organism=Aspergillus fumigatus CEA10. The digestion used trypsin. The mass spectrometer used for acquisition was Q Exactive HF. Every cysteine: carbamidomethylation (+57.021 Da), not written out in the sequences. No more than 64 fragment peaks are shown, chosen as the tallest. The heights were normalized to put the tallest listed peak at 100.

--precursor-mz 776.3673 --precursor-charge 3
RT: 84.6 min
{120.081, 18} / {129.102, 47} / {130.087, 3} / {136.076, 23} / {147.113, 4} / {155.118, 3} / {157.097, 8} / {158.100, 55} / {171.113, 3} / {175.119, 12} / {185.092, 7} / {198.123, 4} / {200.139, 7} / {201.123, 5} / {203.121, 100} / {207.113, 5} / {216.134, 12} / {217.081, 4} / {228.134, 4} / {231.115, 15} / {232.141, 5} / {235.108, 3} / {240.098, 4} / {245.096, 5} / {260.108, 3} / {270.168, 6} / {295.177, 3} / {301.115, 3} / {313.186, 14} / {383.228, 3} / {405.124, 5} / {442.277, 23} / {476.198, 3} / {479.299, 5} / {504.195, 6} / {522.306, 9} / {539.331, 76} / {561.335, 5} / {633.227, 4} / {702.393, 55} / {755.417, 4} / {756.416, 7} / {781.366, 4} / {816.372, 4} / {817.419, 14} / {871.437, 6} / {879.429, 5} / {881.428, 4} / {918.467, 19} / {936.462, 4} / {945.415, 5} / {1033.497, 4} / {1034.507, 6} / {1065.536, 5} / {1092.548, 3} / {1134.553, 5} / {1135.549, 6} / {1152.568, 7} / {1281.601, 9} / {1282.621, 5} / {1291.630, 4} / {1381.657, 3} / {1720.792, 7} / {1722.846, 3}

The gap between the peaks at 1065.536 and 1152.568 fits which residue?
Gap of 87.032 observed, consistent with residue mass 87.032 for serine (S).

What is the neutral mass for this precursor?
2326.080 Da = 3 × (m/z − 1.00728).

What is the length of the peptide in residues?
It contains 20 residues.

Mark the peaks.
a2 at 203.121, y5 at 539.331, y6 at 702.393, y4 at 442.277, imm Y at 136.076, y8 at 918.467, imm F at 120.081, b2 at 231.115, int PSK at 313.186, y7 at 817.419, int SK at 216.134, y1 at 175.119, y5-NH3 at 522.306, y11 at 1281.601, int PS-CO at 157.097, y10 at 1152.568, int PS at 185.092, y15-CH4SO at 1720.792, y5^2+ at 270.168, y10-NH3 at 1135.549, int PM[Oxidation]CV at 504.195, y2 at 232.141, int SF-CO at 207.113, int PM[Oxidation]C at 405.124, y10-H2O at 1134.553, int PM[Oxidation] at 245.096, y9 at 1065.536, int SK-H2O at 198.123, int ES at 217.081, int PSK-H2O at 295.177, int LG at 171.113, int CV at 260.108, int SF at 235.108

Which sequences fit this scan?
MVPSKPM[Oxidation]CVESFTDYPPLGR
Certainty: 98%
Other contenders: none

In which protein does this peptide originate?
Elongation factor 1-alpha (TEF1, A0A229Y823), residues 403 to 422.

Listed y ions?
y1, y2, y4, y5, y6, y7, y8, y9, y10 and y11.

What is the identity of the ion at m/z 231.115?
The peak at m/z 231.115 is assigned to b2, which represents the first 2 residues (MV), charge 1+.